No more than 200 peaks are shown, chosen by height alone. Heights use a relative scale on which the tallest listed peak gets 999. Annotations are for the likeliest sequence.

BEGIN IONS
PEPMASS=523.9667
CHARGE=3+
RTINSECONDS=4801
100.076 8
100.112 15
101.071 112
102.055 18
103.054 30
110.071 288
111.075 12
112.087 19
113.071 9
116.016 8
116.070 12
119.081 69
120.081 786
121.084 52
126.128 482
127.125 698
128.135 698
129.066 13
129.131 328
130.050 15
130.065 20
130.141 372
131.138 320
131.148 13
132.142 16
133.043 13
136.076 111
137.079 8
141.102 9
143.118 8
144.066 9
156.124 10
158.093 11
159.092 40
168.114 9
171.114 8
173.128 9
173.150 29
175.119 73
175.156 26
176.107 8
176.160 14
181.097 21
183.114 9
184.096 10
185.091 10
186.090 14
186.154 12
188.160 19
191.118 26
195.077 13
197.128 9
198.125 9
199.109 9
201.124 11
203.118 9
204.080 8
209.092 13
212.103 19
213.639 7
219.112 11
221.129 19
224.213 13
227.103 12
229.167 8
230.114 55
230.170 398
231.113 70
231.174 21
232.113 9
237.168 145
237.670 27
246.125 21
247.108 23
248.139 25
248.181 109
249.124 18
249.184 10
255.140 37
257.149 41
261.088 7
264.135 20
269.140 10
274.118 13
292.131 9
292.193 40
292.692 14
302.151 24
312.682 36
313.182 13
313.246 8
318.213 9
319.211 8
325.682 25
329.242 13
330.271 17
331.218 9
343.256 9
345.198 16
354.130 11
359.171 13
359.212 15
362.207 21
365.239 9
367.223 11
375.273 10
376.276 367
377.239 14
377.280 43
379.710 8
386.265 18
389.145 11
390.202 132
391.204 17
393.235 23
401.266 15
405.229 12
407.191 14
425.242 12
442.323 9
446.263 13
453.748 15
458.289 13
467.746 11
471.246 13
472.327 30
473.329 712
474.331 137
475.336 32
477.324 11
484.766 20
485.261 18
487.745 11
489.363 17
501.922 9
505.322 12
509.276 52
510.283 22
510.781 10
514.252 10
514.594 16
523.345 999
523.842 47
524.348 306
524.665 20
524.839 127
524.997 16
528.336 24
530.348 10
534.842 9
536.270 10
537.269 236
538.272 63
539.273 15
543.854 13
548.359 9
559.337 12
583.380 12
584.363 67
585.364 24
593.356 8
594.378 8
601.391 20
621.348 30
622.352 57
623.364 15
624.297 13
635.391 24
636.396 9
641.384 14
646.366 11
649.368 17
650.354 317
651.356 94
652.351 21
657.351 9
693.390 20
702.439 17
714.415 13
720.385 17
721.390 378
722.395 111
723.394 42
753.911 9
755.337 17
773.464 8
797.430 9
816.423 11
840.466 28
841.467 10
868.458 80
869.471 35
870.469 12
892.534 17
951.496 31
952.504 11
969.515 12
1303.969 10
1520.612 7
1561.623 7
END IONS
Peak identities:
376.276	y1 +K(tmt)
473.329	y2 +P
237.168	y2²⁺
601.391	y3 +Q
702.439	y4 +T
390.202	b1 +(tmt)-C(cam)
537.269	b2 +F
650.354	b3 +L
721.390	b4 +A
868.458	b5 +F
969.515	b6 +T
583.380	y3-H2O
584.363	y3-NH3
951.496	b6-H2O
362.207	a1
509.276	a2
840.466	a5
191.118	internal AF-CO
212.103	internal TQ-H2O
219.112	internal AF
221.129	internal FT-CO
230.114	internal TQ
231.113	internal FT-H2O
249.124	internal FT
101.071	immonium Q
120.081	immonium F
133.043	immonium C(cam)
230.170	cleaved tag
126.128	tag reporter
127.125	tag reporter
128.135	tag reporter
129.131	tag reporter
130.141	tag reporter
131.138	tag reporter
131.148	tag reporter
121.084	immonium F+i
132.142	tag reporter+i
231.174	cleaved tag+i
237.670	y2²⁺+i
377.280	y1+i
391.204	b1+i
474.331	y2+i
475.336	y2+2i
510.283	a2+i
538.272	b2+i
539.273	b2+2i
585.364	y3-NH3+i
651.356	b3+i
722.395	b4+i
723.394	b4+2i
841.467	a5+i
952.504	b6-H2O+i
Possible sequences: {"(tmt)-C(cam)FLAFTQPK(tmt)": "firm, 99%"}
Theoretical neutral mass: 1568.8791 Da
Bond coverage: 8 of 8
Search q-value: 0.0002
Source protein: C-type lectin domain family 3 member B (CLEC3B, A0A8C0N269)
Protein positions: 81-89
Protein's organism: Canis lupus
Precursor neutral mass: 1568.878 Da

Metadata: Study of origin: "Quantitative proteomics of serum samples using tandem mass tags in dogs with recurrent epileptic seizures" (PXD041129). Species of origin: Canis lupus. Sample conditions: material: serum. Enzymatic digestion was performed using trypsin. The peptides were measured on Q Exactive.